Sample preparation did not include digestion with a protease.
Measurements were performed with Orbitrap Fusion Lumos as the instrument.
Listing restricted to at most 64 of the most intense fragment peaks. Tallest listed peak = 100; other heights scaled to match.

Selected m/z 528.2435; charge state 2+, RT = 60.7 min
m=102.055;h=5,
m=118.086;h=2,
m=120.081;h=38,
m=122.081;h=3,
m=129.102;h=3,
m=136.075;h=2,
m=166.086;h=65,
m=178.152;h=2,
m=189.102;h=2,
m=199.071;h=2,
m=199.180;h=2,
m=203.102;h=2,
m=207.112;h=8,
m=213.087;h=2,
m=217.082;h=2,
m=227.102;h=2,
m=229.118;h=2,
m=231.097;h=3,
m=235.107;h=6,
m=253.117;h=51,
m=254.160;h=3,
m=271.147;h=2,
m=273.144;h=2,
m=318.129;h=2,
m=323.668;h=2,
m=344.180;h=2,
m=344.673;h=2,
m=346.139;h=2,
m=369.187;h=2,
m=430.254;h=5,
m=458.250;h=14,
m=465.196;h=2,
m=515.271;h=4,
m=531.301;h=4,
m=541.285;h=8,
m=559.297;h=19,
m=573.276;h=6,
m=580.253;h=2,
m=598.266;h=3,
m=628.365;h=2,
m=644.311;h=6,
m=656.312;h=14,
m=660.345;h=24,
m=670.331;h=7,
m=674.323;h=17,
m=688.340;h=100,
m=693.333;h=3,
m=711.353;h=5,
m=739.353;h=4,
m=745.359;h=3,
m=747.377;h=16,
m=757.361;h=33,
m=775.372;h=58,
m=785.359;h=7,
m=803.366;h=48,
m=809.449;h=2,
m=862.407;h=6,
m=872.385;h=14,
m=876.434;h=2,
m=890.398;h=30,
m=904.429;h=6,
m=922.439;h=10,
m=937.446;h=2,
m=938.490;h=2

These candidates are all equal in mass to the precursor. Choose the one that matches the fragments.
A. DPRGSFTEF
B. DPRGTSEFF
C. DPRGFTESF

C fits best. Series b and y, matched ions: 4 for A, 4 for B and 8 for C.

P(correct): 0.99
Ion assignments: [(688.340, "internal-PRGFTE"), (166.086, "y1"), (775.372, "a7"), (253.117, "y2"), (803.366, "b7"), (120.081, "Imm-F"), (890.398, "b8"), (559.297, "internal-PRGFT"), (674.323, "b6"), (458.250, "internal-PRGF"), (872.385, "b8-H2O"), (656.312, "b6-H2O"), (922.439, "y8-H2O"), (785.359, "b7-H2O"), (235.107, "y2-H2O"), (573.276, "b5"), (862.407, "a8"), (102.055, "Imm-E"), (231.097, "internal-TE"), (254.160, "internal-PR"), (217.082, "internal-ES"), (465.196, "y4-H2O"), (369.187, "b3"), (203.102, "internal-TE-CO"), (199.071, "internal-ES-H2O"), (213.087, "b2"), (318.129, "internal-TES")]